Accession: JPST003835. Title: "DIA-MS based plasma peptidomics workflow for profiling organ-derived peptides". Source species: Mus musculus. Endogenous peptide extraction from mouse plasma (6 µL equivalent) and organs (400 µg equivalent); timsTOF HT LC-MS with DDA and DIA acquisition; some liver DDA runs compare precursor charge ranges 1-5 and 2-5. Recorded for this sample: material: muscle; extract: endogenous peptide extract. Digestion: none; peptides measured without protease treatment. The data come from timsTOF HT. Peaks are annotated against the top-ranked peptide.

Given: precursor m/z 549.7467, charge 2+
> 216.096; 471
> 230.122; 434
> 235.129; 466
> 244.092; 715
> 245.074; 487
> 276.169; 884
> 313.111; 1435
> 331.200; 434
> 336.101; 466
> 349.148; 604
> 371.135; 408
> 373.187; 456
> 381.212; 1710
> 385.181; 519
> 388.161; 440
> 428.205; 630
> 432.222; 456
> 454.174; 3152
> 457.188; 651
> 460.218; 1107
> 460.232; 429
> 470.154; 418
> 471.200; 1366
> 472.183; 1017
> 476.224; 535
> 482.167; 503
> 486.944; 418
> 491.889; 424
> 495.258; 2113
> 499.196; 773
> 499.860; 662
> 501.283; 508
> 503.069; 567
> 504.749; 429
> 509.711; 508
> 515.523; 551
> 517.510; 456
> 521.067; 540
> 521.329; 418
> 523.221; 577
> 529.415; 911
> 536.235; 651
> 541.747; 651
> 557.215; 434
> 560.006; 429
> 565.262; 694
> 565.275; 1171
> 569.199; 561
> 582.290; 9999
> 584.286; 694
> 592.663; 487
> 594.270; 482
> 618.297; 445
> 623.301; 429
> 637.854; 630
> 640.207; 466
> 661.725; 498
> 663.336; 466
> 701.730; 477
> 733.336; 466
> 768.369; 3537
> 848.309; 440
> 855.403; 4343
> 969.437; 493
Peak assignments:
216.096 a2
244.092 b2
276.169 internal FK
313.111 b3-H2O
381.212 y3
388.161 internal NSW
428.205 y7++
476.224 y8-H2O++
495.258 y4
499.196 b4-H2O
565.262 y5-NH3
582.290 y5
768.369 y6
855.403 y7
969.437 y8
Peptide: ENSWSNFKS (99%)
Elemental formula: C48H67N13O17; Error: +1.0 ppm; Backbone bonds with an ion: 6 of 8; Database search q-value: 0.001; Neutral mass: 1097.479 Da; Order taken from the database: F7-S9